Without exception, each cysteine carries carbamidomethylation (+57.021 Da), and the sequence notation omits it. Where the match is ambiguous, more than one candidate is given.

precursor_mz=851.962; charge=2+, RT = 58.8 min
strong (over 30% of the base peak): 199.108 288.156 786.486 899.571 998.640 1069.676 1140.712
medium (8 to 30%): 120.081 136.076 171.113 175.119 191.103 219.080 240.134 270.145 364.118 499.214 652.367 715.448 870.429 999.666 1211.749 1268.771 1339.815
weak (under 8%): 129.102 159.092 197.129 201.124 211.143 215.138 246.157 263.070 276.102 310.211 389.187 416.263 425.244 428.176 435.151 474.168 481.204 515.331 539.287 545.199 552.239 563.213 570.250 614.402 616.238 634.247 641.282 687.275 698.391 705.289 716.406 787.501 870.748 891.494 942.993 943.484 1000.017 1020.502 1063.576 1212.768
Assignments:
175.119  y1+
246.157  y2+
416.263  y4+
515.331  y5+
614.402  y6+
715.448  y7+
786.486  y8+
899.571  y9+
998.640  y10+
1069.676  y11+
1140.712  y12+
1211.749  y13+
1268.771  y14+
1339.815  y15+
364.118  b3+
435.151  b4+
563.213  b6+
634.247  b7+
705.289  b8+
428.176  b5-CH4SO+
474.168  b5-H2O+
499.214  b6-CH4SO+
545.199  b6-H2O+
570.250  b7-CH4SO+
616.238  b7-H2O+
687.275  b8-H2O+
171.113  internal AV
201.124  internal TV
219.080  internal M(ox)A
263.070  internal DM(ox)
276.102  internal M(ox)AG
Rank 1: TDM(ox)AGAAAVLATVVAVAR
ID confidence: 0.99
PTMs: oxidation on M3
Elemental formula: C72H127N21O24S
Calculated mass: 1701.9084 Da
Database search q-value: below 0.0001
Species: Frankia alni

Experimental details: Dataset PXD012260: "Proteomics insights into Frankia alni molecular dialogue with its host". Sample species: Frankia alni ACN14a. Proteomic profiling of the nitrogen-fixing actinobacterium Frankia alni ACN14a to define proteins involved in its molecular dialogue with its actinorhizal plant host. Sample conditions: strain: ACN14a. Protease: trypsin. MS instrument: Q Exactive.